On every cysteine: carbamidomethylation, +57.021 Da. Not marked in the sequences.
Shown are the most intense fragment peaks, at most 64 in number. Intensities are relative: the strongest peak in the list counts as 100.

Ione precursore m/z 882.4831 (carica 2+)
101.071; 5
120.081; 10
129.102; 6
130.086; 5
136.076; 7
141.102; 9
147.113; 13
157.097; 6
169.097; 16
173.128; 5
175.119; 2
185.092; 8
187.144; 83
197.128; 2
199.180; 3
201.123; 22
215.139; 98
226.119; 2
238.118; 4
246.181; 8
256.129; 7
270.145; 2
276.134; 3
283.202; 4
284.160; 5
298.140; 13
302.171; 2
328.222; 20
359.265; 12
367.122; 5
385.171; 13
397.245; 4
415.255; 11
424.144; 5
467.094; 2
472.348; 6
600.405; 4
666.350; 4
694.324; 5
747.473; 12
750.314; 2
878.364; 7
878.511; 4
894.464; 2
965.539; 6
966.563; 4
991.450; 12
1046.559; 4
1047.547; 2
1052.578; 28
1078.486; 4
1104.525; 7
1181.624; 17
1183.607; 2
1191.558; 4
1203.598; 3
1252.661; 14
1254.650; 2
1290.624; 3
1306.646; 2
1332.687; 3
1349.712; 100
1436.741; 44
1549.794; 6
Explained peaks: y1 +K (147.113), y2 +V (246.181), y3 +L (359.265), y4 +I (472.348), y5 +Q (600.405), y6 +F (747.473), y7 +M (878.511), y8 +S (965.539), y9 +S (1052.578), y10 +E (1181.624), y11 +A (1252.661), y12 +P (1349.712), y13 +S (1436.741), b2 +TL (215.139), b3 +I (328.222), b4 +S (415.255), y1-H2O (129.102), y1-NH3 (130.086), y12-NH3 (1332.687), y12-H2O++ (666.350), b2-H2O (197.128), b4-H2O (397.245), a2 (187.144), internal PA-CO (141.102), internal SP-CO (157.097), internal PA (169.097), internal IS-CO (173.128), internal SP (185.092), internal IS (201.123), internal SPA-H2O (238.118), internal SPA (256.129), internal FQ (276.134), internal PAE (298.140), internal SPAE (385.171), immonium Q (101.071), immonium F (120.081)
Call: TLISPAESSMFQILVK
Assignment confidence: confident, 99%
Alternatives: n/a
Molecular formula: C80H134N18O24S | Calculated monoisotopic mass: 1762.9539 Da | Precursor mass error: -1.3 ppm | Cleavages seen: 14 of 15 | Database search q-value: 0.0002 | Protein match: Periostin (postnb, A0A0R4IS83) | Position in protein: 490-505 | Precursor neutral mass: 1762.952 Da

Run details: The sample was prepared from Danio rerio. Conditions of this sample: material: larval heads. The sample was digested using trypsin. Spectra from Q Exactive. Fragments with a clear isotope pattern were recalculated as singly charged ions.